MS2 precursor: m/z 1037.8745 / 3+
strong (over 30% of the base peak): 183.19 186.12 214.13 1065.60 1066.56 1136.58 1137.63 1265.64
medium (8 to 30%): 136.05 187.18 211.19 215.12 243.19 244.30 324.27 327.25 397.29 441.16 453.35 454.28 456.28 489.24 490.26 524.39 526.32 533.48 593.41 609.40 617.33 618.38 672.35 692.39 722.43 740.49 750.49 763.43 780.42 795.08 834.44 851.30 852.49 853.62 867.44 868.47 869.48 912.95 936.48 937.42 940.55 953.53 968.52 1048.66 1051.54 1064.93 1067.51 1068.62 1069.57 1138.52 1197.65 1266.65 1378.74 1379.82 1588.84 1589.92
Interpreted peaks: y4 (489.24), y6 +GA (617.33), y7 +Y (780.42), y8 +S (867.44), y9 +T (968.52), y10 +P (1065.60), y10 2+ (533.48), y11 +A (1136.58), y12 +E (1265.64), y13 +L (1378.74), y15 +PI (1588.84), y15 2+ (795.08), b2 +NV (214.13), b3 +I (327.25), b4 +E (456.28), b8 (852.49), b9 +T (953.53), y7-NH3 (763.43), b8-H2O (834.44), b9-NH3 (936.48), b10-H2O (1048.66), a2 (186.12), Y immonium (136.05), y6 M+1 (618.38), b8 M+1 (853.62), b9-NH3 M+1 (937.42), y11 M+1 (1137.63), y12 M+1 (1266.65), y13 M+1 (1379.82), y15 M+1 (1589.92)
Sequence: NVIEPVTVTLEEAQPILEAPTSYGADVQK
ID confidence: 0.99
Modified residues: none
Chemical formula: C138H223N33O48
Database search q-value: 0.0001
Protein match: Dystonin-like (A0A913WYD5)
Protein's organism: Exaiptasia diaphana
Precursor neutral mass: 3110.602 Da

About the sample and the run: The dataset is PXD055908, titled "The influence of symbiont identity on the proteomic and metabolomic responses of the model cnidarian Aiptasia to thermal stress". Origin (species): Exaiptasia diaphana. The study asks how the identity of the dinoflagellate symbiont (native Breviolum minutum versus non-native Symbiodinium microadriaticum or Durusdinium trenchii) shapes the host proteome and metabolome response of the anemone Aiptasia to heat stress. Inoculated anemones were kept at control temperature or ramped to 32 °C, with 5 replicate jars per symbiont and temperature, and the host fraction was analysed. Sample details: material: host tissue fraction (symbionts removed). For digestion, trypsin was used. Acquired on Orbitrap Fusion Lumos with HCD. Fragment tolerance: 0.5 m/z.